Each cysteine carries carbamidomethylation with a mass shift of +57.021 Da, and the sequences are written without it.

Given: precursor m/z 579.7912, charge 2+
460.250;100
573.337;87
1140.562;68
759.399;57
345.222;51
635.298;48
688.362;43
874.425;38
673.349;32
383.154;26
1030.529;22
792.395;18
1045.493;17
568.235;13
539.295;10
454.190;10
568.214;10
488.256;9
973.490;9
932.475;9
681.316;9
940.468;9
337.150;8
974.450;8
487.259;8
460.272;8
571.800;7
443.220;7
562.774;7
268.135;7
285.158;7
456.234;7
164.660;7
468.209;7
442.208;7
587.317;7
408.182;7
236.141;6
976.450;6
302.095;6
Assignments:
y4: 487.259
y6 +SV: 673.349
y8 +DW: 974.450
y9 +A: 1045.493
Interpretation: IADWSVDQPK - 90%
Modifications: none
Formula: C52H79N13O17
Intensity explained: 8%
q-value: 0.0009
Protein: Eukaryotic translation initiation factor 3 subunit D (moe1, O94236)
Position in protein: 43-52
Observed mass: 1157.568 Da

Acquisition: Taxonomy: Schizosaccharomyces pombe 927. Recorded for this sample: material: mitochondria; extract: anti-cMyc immunoprecipitate. Digestion was done with trypsin. Mass spectrometer used: timsTOF Pro.